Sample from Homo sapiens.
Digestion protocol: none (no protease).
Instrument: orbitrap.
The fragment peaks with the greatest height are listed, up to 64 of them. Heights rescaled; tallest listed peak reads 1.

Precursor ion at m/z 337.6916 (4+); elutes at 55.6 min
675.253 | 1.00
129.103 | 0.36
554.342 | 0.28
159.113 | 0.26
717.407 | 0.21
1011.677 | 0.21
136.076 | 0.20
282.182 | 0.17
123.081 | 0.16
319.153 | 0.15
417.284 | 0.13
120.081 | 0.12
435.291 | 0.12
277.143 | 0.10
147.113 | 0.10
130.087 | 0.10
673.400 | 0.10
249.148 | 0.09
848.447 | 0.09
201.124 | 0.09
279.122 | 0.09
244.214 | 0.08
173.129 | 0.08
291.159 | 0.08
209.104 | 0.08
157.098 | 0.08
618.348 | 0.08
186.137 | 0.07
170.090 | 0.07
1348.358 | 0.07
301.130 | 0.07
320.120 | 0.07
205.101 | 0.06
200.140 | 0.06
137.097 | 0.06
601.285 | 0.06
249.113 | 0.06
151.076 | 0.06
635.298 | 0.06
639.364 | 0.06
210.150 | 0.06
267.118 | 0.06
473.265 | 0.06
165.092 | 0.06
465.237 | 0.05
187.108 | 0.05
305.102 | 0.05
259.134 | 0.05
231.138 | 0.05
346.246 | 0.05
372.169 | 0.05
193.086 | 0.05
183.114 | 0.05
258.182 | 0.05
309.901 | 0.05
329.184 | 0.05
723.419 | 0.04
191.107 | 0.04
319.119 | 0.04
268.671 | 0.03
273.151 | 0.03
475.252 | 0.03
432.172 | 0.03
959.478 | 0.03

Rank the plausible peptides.
1. LSVVTMYHAKAK (99%)

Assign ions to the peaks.
mz,ion
129.103,y1-H2O
130.087,y1-NH3
136.076,imm(Y)
147.113,y1
173.129,a2
183.114,b2-H2O
200.140,y2-H2O
201.124,b2
282.182,b3-H2O
346.246,y3
372.169,int(YHA)
417.284,y4
432.172,int(MYH)
475.252,y8++
554.342,y5
717.407,y6
848.447,y7

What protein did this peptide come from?
Complement C3 (C3, P01024), residues 1342 to 1353.

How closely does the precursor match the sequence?
Calc. m/z 337.6918, error -0.6 ppm.